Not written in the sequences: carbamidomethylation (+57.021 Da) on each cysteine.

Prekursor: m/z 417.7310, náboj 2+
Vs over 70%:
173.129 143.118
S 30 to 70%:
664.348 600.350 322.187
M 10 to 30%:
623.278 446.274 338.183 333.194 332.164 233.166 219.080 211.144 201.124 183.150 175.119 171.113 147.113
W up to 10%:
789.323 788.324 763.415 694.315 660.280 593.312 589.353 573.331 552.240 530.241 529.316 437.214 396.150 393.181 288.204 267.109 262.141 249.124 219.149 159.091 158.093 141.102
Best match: AVAM(ox)LWK 99%
Mods: oxidation on M4
Calculated monoisotopic mass: 833.4469 Da
Mass error: +0.6 ppm
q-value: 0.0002
Neutral mass: 833.447 Da
Order taken from the database: none
Peaks accounted for: 143.118 (a2), 147.113 (y1), 159.091 (imm. W), 171.113 (b2), 332.164 (internal AM(ox)L), 333.194 (y2), 446.274 (y3), 529.316 (y4-CH4SO), 593.312 (y4), 600.350 (y5-CH4SO), 664.348 (y5), 763.415 (y6)

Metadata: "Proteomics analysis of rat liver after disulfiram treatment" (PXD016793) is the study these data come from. The sample was sourced from Rattus norvegicus. For digestion, trypsin was used. How were the spectra acquired? On Q Exactive, using HCD.